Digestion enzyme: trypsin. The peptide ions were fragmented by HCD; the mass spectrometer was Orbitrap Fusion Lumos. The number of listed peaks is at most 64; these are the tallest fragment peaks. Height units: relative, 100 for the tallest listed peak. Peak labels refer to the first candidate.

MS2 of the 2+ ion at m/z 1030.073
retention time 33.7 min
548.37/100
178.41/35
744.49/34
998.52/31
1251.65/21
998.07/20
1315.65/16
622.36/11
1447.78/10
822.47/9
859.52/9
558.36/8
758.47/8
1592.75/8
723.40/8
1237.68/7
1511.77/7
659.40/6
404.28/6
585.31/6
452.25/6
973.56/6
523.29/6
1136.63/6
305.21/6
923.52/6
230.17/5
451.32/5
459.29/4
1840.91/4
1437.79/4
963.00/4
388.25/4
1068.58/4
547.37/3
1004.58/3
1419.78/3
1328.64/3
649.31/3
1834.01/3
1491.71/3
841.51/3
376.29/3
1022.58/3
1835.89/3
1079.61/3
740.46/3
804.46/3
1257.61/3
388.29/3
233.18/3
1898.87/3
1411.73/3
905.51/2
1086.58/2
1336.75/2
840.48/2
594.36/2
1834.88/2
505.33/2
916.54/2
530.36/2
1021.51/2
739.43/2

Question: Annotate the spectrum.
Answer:
y1 +K[+304.2071]	451.32
y2 +P	548.37
y4 +PV	744.49
y5 +D	859.52
y6 +G	916.54
y7 +G	973.56
y8 +Y	1136.63
y9 +T	1237.68
y10 +V	1336.75
y11 +T	1437.79
b1 +[+304.2071]-M[+15.9949]	452.25
b2 +A	523.29
b3 +V	622.36
b4 +T	723.40
b5 +V	822.47
b6 +T	923.52
b7 +Y	1086.58
b10 +GGD	1315.65
b12 +PV	1511.77
y2-H2O	530.36
y5-H2O	841.51
y11-H2O	1419.78
b2-CH4SO	459.29
b3-CH4SO	558.36
b4-CH4SO	659.40
b5-CH4SO	758.47
b6-H2O	905.51
b7-CH4SO	1022.58
b7-H2O	1068.58
b8-CH4SO	1079.61
b10-CH4SO	1251.65
b12-CH4SO	1447.78
a3	594.36
precursor-CH4SO^2	998.07
intact tag	305.21

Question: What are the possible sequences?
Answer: [+304.2071]-M[+15.9949]AVTVTYGGDPVPK[+304.2071], 99%

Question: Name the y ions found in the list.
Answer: y1, y2, y4, y5, y6, y7, y8, y9, y10 and y11.

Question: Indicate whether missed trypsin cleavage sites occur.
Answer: No site was missed.

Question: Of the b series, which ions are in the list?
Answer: b1, b2, b3, b4, b5, b6, b7, b10 and b12.